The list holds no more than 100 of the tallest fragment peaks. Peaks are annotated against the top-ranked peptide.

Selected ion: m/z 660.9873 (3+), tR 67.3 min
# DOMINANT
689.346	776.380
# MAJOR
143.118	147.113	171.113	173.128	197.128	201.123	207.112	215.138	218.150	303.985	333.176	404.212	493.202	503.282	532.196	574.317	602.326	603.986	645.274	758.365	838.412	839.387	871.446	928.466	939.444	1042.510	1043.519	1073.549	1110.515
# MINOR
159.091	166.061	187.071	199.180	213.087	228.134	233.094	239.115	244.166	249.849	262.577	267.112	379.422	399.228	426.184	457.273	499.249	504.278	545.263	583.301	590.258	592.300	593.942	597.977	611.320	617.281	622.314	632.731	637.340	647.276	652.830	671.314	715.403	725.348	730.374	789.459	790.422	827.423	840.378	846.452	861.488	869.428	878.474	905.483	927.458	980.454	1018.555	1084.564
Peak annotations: [(147.113, "y1 +K"), (218.150, "y2 +A"), (333.176, "y3 +D"), (404.212, "y4 +A"), (503.282, "y5 +V"), (574.317, "y6 +A"), (689.346, "y7 +D"), (776.380, "y8 +S"), (939.444, "y9 +Y"), (1110.515, "y11 +GN"), (532.196, "b4"), (645.274, "b5 +I"), (758.365, "b6 +L"), (871.446, "b7 +L"), (928.466, "b8 +G"), (1042.510, "b9 +N"), (201.123, "y2-NH3"), (207.112, "a2"), (730.374, "a6"), (143.118, "int. LG-CO"), (171.113, "int. LG"), (187.071, "int. DA"), (1043.519, "b9 isotope")]
Likeliest peptide: AYC[Carbamidomethyl]HILLGNYSDAVADAK
Estimated confidence: almost certain
Could also be: n/a
Calculated mass: 1979.9411 Da
Intensity explained: 47%
Bond coverage: 14 of 17
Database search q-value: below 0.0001
Observed mass: 1979.940 Da
Residues whose order the peaks leave open: A1-H4

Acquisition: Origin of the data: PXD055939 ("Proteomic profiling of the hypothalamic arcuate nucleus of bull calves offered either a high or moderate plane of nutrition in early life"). The biological source of the sample is Bos taurus. Sample details: material: hypothalamic arcuate nucleus. The protein sample was treated with trypsin for digestion. The spectra come from Q Exactive HF, and fragmentation was by HCD.